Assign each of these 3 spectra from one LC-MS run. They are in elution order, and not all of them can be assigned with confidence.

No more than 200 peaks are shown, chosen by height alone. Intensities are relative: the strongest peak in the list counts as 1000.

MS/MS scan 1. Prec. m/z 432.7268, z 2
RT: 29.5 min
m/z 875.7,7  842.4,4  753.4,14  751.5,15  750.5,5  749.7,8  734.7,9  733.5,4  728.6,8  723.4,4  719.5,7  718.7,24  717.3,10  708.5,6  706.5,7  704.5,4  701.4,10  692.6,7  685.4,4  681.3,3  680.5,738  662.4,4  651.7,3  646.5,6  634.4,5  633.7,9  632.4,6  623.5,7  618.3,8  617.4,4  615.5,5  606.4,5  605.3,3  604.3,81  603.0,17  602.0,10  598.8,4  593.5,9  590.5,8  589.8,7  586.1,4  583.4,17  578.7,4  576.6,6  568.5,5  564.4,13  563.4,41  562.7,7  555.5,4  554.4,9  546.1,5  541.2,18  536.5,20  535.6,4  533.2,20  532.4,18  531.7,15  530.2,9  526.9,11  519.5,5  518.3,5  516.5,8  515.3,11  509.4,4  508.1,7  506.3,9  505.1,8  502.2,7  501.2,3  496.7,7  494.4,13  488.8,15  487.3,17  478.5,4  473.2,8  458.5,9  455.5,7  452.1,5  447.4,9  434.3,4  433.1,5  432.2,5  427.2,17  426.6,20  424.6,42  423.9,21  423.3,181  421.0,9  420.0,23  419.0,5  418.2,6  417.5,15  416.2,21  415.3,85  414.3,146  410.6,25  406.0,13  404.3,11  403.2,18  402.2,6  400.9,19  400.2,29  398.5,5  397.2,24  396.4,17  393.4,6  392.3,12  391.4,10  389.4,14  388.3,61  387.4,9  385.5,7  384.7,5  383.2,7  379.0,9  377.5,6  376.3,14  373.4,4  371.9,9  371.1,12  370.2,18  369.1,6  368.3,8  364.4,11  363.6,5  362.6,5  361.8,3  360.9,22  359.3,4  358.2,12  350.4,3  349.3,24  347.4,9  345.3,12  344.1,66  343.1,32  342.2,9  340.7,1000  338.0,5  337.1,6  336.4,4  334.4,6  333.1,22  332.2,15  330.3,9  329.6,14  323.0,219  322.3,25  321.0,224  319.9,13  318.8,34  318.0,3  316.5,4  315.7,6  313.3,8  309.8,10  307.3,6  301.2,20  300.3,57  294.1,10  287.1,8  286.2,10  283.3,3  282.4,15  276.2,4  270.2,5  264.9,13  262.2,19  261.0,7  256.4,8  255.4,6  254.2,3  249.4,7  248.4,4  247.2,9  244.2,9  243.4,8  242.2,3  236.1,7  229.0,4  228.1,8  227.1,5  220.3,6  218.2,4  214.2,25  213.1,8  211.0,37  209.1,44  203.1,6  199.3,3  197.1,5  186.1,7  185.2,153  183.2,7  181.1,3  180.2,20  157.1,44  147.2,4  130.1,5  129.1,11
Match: ALPYTGDK (95%)
Modifications: none | Molecular formula: C39H61N9O13 | Theoretical neutral mass: 863.4389 Da | Intensity explained: 39% | Residues the ladder does not order: A1-L2, P3-K8
What each peak is: 157.1 (a2); 185.2 (b2); 340.7 (y6^2+); 423.9 (prec-18^2+); 680.5 (y6); 681.3 (y6 isotope)

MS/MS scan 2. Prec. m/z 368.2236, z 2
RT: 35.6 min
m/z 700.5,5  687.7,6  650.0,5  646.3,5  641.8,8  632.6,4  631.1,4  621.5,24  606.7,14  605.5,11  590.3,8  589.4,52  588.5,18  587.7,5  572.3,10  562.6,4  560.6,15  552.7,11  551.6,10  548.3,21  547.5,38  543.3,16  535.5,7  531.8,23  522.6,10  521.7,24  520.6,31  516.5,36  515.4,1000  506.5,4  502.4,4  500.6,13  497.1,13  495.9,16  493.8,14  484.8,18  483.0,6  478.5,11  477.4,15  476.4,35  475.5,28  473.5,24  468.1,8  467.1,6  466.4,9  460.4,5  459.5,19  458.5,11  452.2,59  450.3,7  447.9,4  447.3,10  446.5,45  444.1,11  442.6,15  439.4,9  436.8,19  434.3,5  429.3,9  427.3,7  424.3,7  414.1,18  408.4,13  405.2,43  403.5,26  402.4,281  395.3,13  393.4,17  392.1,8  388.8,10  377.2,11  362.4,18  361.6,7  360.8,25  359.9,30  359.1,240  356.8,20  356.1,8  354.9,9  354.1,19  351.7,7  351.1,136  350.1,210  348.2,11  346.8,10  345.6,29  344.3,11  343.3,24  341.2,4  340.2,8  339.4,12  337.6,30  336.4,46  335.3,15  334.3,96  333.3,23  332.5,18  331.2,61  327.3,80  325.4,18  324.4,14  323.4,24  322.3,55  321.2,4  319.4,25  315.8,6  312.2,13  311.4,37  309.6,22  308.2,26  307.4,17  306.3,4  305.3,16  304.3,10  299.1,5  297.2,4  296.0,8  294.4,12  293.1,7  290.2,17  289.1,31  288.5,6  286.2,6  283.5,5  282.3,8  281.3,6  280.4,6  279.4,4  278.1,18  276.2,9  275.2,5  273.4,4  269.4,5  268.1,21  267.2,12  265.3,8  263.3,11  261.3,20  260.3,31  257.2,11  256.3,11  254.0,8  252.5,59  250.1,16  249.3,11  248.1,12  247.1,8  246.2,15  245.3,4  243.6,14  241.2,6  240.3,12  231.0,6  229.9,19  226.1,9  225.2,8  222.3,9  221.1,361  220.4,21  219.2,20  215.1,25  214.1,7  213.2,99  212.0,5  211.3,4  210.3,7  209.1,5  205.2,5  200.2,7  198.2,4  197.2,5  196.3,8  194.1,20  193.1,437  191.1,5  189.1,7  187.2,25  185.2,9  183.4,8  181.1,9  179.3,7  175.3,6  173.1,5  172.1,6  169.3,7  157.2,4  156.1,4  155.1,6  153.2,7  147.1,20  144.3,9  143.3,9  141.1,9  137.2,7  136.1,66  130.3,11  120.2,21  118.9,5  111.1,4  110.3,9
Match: YGLAAIK (15%) or YGIAALK (15%) or YGLAALK (15%)
What each peak is (best match): 147.1 (y1); 193.1 (a2); 221.1 (b2); 260.3 (y2); 331.2 (y3); 334.3 (b3); 359.1 (prec-18^2+); 402.4 (y4); 403.5 (y4 isotope); 476.4 (b5); 477.4 (b5 isotope); 515.4 (y5); 516.5 (y5 isotope); 589.4 (b6); 590.3 (b6 isotope)

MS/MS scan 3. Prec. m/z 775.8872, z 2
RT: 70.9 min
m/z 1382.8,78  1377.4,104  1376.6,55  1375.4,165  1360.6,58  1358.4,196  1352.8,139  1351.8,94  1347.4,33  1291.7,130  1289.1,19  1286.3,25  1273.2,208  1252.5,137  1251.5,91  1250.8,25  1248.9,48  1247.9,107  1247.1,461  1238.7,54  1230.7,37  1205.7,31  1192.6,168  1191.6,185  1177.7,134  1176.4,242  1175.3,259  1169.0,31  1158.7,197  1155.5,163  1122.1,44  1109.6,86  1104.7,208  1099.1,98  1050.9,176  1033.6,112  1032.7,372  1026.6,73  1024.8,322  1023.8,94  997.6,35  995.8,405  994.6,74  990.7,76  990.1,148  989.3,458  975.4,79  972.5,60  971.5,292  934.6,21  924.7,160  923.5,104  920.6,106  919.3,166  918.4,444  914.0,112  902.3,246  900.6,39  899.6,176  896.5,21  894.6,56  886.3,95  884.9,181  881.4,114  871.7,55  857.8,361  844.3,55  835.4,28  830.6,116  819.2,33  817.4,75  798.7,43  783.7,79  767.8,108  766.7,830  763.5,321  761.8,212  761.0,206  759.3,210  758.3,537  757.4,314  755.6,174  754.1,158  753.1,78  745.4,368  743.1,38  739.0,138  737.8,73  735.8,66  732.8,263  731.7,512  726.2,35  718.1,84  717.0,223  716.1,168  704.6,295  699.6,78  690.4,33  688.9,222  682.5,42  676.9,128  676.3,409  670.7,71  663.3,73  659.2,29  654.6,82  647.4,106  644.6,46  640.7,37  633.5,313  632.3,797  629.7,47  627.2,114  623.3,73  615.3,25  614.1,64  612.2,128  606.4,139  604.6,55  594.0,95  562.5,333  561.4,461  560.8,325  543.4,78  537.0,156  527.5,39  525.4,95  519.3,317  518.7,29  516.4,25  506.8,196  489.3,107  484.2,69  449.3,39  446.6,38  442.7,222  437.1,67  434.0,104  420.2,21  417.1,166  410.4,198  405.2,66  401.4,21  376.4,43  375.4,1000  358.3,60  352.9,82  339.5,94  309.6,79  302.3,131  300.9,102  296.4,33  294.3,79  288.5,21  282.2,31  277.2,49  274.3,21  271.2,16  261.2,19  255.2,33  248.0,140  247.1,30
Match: not identified

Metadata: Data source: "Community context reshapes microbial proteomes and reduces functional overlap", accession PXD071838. Seven gut bacterial species were grown in YCFA medium with wheat straw fiber or fructose as single cultures, pairwise cultures and four-member consortia to test how community partners reshape each species' proteome. Cell pellets and culture supernatants were profiled by GeLC-MS/MS or fractionated shotgun proteomics. Protease used: trypsin. Fragmentation | CID. Low-resolution MS/MS; allow 0.5 m/z on fragment masses.